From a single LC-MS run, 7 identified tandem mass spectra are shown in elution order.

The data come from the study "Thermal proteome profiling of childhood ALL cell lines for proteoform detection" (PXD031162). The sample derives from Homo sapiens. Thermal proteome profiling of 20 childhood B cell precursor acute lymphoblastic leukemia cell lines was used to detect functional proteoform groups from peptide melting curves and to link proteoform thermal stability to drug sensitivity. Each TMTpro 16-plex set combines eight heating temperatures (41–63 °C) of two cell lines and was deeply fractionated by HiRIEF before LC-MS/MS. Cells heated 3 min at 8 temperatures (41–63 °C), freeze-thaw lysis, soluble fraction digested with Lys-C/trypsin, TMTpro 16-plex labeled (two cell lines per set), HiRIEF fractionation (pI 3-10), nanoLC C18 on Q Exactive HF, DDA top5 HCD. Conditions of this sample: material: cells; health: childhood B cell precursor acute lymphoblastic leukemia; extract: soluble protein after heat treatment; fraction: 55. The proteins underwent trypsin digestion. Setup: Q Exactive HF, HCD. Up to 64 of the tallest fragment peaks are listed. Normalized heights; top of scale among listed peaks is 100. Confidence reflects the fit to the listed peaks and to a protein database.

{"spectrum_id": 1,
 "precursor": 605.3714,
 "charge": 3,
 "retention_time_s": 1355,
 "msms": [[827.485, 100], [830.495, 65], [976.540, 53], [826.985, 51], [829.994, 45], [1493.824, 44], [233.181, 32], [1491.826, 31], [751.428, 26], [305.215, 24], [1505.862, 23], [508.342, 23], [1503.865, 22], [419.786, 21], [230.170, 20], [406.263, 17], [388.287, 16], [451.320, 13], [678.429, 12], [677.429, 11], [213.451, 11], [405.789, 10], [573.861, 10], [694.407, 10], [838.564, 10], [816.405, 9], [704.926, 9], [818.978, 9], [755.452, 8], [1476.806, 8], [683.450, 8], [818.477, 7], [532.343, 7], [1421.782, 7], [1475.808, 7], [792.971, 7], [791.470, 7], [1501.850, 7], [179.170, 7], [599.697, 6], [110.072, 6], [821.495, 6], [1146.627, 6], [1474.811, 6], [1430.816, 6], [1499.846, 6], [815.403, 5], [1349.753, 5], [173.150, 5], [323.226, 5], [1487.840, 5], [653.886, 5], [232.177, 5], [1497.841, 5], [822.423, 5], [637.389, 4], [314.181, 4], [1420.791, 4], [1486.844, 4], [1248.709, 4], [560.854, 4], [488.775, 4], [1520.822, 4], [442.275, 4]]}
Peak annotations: 305.215: tag ion, 406.263: b1, 419.786: b2²⁺, 451.320: y1, 488.775: y7²⁺, 508.342: y2, 532.343: b4²⁺, 560.854: b5²⁺, 599.697: parent-NH3³⁺, 637.389: y3, 653.886: b7²⁺, 694.407: y4, 704.926: y8²⁺, 751.428: y5, 838.564: b2, 976.540: y7
Suggested sequence: [TMTpro]-TK[TMTpro]PQGGEGK[TMTpro] [99%]

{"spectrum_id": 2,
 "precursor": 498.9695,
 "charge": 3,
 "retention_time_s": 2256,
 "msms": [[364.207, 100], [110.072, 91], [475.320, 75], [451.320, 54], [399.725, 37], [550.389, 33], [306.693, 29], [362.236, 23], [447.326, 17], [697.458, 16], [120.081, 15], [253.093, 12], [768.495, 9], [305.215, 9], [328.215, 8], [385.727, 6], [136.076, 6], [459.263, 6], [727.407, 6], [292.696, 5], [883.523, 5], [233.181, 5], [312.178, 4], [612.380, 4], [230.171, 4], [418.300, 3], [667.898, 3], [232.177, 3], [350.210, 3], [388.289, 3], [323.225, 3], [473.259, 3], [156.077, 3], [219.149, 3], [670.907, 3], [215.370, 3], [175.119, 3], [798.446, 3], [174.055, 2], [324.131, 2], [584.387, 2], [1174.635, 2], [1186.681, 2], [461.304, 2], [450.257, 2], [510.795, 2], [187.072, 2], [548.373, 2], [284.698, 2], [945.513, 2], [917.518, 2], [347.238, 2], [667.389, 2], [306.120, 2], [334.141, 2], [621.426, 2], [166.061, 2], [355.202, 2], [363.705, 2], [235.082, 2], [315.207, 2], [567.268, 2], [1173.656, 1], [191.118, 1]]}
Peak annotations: 110.072: H immonium, 120.081: F immonium, 187.072: DA internal, 253.093: HD internal, 305.215: tag ion, 306.693: b3²⁺, 324.131: HDA internal, 334.141: DAF internal, 355.202: b4-H2O²⁺, 362.236: b1, 364.207: b4²⁺, 399.725: b5²⁺, 447.326: a2, 451.320: y1, 473.259: b6²⁺, 475.320: b2, 510.795: y6²⁺, 550.389: y2, 584.387: a3, 612.380: b3, 697.458: y3, 727.407: b4, 768.495: y4, 798.446: b5, 883.523: y5, 917.518: a6, 945.513: b6
Suggested sequence: [TMTpro]-GIHDAFVK[TMTpro] [99%]

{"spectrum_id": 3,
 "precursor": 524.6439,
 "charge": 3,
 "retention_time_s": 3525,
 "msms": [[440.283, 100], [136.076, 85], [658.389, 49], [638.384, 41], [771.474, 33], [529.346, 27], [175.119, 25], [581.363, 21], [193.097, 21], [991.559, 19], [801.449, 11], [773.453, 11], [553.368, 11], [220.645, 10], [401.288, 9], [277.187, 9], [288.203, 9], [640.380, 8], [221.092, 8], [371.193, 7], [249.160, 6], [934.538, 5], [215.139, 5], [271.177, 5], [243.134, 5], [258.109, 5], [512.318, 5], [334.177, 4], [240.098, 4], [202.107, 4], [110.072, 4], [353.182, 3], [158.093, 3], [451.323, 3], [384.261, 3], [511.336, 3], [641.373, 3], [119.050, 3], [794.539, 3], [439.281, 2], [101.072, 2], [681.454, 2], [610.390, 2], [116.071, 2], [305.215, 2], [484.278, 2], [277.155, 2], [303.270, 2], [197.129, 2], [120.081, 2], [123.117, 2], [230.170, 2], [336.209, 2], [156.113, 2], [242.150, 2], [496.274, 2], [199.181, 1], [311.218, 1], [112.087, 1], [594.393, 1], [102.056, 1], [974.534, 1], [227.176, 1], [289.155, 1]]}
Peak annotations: 101.072: Q immonium, 102.056: E immonium, 112.087: R-NH3 immonium, 136.076: Y immonium, 158.093: y1-NH3, 175.119: y1, 193.097: GY-CO internal, 199.181: LL-CO internal, 215.139: LE-CO internal, 221.092: GY internal, 227.176: LL internal, 240.098: EQ-H2O internal, 242.150: QL internal, 243.134: LE internal, 249.160: YL-CO internal, 258.109: EQ internal, 271.177: y2-NH3, 277.155: YL internal, 288.203: y2, 305.215: tag ion, 334.177: LGY internal, 353.182: LEQ-H2O internal, 371.193: LEQ internal, 384.261: y3-NH3, 401.288: y3, 440.283: a1, 484.278: LEQL internal, 511.336: y4-H2O, 512.318: y4-NH3, 529.346: y4, 553.368: a2, 581.363: b2, 610.390: a3, 638.384: b3, 640.380: y5-H2O, 658.389: y5, 771.474: y6, 773.453: a4, 801.449: b4, 934.538: y7, 974.534: y8-NH3, 991.559: y8
Suggested sequence: [TMTpro]-YLGYLEQLLR [99%]

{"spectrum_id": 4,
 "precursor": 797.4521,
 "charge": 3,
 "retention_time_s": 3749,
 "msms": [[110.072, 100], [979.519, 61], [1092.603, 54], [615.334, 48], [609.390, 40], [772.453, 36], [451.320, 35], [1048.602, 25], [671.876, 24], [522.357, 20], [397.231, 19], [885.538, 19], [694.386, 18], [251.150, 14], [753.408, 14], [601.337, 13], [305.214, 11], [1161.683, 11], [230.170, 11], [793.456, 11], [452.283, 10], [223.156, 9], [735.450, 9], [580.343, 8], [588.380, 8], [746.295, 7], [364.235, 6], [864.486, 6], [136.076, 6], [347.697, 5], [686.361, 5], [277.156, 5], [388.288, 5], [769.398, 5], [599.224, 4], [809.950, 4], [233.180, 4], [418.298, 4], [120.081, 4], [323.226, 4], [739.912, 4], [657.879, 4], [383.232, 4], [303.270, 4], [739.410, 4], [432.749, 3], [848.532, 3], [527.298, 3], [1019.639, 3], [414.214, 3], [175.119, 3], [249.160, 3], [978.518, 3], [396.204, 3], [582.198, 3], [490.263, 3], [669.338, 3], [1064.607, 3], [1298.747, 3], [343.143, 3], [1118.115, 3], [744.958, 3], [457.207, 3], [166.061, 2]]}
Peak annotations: 110.072: H immonium, 120.081: F immonium, 136.076: Y immonium, 223.156: LH-CO internal, 249.160: LY-CO internal, 251.150: LH internal, 277.156: LY internal, 305.214: tag ion, 364.235: LHL internal, 414.214: HLY internal, 451.320: y1, 452.283: b1, 522.357: y2, 527.298: LHLY internal, 580.343: b2, 609.390: y3, 615.334: b8²⁺, 671.876: b9²⁺, 694.386: b3, 753.408: b10²⁺, 772.453: y4, 793.456: b4, 809.950: b11²⁺, 864.486: b5, 885.538: y5, 979.519: b6, 1048.602: y6, 1064.607: a7, 1092.603: b7, 1161.683: y7, 1298.747: y8
Suggested sequence: [TMTpro]-FQNVADLHLYLYSAK[TMTpro] [99%]

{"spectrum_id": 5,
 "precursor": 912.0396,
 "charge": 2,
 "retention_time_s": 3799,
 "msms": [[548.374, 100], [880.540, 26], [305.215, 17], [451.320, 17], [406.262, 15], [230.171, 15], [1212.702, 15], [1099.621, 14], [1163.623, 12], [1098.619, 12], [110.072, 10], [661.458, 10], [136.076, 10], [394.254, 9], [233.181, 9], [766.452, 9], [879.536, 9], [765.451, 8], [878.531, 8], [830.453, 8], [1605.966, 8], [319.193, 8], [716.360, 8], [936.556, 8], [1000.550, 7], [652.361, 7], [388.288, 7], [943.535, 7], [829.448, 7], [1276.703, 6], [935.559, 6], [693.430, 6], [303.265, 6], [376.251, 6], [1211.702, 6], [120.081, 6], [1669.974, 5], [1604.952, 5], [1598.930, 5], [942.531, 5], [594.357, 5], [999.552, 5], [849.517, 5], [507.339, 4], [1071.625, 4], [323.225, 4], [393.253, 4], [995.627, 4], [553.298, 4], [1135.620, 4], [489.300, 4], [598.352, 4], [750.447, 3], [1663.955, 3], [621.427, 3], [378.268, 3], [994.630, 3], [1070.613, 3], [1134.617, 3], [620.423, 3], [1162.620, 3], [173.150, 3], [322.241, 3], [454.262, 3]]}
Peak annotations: 136.076: Y immonium, 305.215: tag ion, 378.268: a1, 406.262: b1, 451.320: y1, 489.300: y6-NH3²⁺, 548.374: y2, 553.298: b2, 652.361: b3-CH4SO, 661.458: y3, 716.360: b3, 765.451: b4-CH4SO, 829.448: b4, 878.531: b5-CH4SO, 879.536: b5-CH4SO M+1, 935.559: b6-CH4SO, 942.531: b5, 994.630: y6, 999.552: b6, 1098.619: b7-CH4SO, 1099.621: b7-CH4SO M+1, 1134.617: a7, 1135.620: a7 M+1, 1162.620: b7, 1211.702: b8-CH4SO
Suggested sequence: [TMTpro]-TM[Oxidation]YLLGYIPK[TMTpro] [99%]

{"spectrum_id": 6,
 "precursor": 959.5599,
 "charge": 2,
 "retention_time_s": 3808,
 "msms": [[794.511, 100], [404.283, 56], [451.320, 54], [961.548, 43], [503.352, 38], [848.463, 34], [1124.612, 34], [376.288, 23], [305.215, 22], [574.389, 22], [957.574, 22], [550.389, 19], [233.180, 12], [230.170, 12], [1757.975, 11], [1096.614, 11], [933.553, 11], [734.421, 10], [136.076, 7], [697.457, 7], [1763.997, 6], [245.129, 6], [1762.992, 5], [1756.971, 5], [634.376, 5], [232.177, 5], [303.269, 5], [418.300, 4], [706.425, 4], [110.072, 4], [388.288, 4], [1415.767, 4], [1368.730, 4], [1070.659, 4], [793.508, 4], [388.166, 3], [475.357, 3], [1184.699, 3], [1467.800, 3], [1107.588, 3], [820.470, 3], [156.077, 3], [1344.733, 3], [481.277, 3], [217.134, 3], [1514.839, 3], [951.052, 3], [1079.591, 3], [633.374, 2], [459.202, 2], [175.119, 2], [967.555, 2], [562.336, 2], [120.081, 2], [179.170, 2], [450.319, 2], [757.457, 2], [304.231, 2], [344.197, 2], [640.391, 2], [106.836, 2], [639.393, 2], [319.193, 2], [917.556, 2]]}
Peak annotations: 120.081: F immonium, 136.076: Y immonium, 217.134: PF-CO internal, 245.129: PF internal, 305.215: tag ion, 344.197: PFV internal, 376.288: a1, 388.166: C[Carbamidomethyl]NL internal, 404.283: b1, 451.320: y1, 459.202: AC[Carbamidomethyl]NL internal, 475.357: a2, 503.352: b2, 550.389: y2, 574.389: b3, 697.457: y3, 706.425: a4, 734.421: b4, 794.511: y4, 820.470: a5, 848.463: b5, 933.553: a6, 951.052: parent-NH3²⁺, 957.574: y5, 961.548: b6, 1070.659: y6, 1096.614: a7, 1107.588: b7-NH3, 1124.612: b7, 1184.699: y7, 1344.733: y8, 1368.730: b9, 1415.767: y9, 1467.800: b10, 1514.839: y10
Suggested sequence: [TMTpro]-VVAC[Carbamidomethyl]NLYPFVK[TMTpro] [99%]

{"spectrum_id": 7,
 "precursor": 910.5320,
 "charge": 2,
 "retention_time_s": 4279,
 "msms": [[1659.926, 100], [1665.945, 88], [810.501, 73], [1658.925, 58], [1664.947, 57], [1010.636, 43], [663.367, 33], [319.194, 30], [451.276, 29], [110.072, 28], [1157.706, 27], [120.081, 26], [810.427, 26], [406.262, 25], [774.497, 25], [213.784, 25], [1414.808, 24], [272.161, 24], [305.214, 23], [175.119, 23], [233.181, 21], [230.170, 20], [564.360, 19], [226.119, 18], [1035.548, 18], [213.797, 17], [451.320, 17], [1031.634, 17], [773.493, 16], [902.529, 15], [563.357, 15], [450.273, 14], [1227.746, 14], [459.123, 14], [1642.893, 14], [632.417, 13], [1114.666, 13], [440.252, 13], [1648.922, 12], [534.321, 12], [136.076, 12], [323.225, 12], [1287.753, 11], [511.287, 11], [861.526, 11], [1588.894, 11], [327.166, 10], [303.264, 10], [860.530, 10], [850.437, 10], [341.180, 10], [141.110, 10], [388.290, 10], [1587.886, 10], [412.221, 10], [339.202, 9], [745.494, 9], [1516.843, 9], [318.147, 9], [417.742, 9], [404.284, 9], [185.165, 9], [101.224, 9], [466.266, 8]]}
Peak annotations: 120.081: F immonium, 175.119: y1, 305.214: tag ion, 406.262: b1, 534.321: b2, 663.367: b3, 810.427: b4, 1010.636: y9, 1035.548: b6, 1157.706: y10, 1414.808: y12
Suggested sequence: [TMTpro]-TQEFPQILTLIGR [98%]